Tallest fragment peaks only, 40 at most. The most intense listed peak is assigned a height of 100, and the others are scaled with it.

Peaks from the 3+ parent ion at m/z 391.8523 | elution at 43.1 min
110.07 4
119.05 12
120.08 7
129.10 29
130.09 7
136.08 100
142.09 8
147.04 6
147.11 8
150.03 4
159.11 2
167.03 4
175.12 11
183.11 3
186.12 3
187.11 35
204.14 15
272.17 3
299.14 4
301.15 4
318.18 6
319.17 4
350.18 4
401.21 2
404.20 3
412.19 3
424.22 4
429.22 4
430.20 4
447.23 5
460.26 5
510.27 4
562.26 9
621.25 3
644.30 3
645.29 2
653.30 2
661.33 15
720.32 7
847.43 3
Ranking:
1) YYK[Carboxymethyl]VDENGK (75%)
2) none of these (25%)
Measured neutral mass: 1172.535 Da
Annotated peaks:
129.10: y1-H2O
130.09: y1-NH3
136.08: imm Y
147.11: y1
186.12: y2-H2O
187.11: y2-NH3
204.14: y2
299.14: a2
301.15: y3-NH3
318.18: y3
350.18: internal-YK[Carboxymethyl]
401.21: internal-K[Carboxymethyl]VD
424.22: y7²⁺
429.22: y4-H2O
430.20: y4-NH3
447.23: y4
562.26: y5
644.30: y6-NH3
661.33: y6
847.43: y7

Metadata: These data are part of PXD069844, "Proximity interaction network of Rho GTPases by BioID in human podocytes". Sample origin: Homo sapiens. Sample conditions: material: immortalized podocytes, streptavidin pulldown; treatment: BioID bait Cdc42; genotype: wild type. Protease: trypsin. What were the spectra measured on? Orbitrap Fusion.